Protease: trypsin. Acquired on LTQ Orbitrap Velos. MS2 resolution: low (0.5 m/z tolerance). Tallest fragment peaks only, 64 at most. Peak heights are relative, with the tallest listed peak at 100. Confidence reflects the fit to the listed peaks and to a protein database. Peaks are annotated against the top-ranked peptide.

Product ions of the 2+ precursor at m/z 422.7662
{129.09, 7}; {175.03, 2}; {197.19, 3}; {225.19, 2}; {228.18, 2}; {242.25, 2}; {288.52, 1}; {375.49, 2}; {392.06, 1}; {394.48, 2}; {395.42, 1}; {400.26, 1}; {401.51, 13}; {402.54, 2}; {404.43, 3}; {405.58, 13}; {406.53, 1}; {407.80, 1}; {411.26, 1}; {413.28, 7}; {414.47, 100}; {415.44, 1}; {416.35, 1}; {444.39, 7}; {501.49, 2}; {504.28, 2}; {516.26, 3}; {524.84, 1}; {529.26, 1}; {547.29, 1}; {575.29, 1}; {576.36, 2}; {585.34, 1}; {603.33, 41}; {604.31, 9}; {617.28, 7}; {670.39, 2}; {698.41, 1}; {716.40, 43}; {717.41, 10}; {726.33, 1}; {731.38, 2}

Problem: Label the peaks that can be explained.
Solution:
y(3): 401.51
y(4): 516.26
y(5): 603.33
y(6): 716.40
b(4): 444.39
b(2)-NH3: 225.19
y(3) isotope: 402.54
y(5) isotope: 604.31
y(6) isotope: 717.41

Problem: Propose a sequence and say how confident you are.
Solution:
  KLSDLLR: secure, 99%

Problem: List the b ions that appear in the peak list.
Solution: b4.

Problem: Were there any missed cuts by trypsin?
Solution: The enzyme failed to cut after K1, giving a count of 1.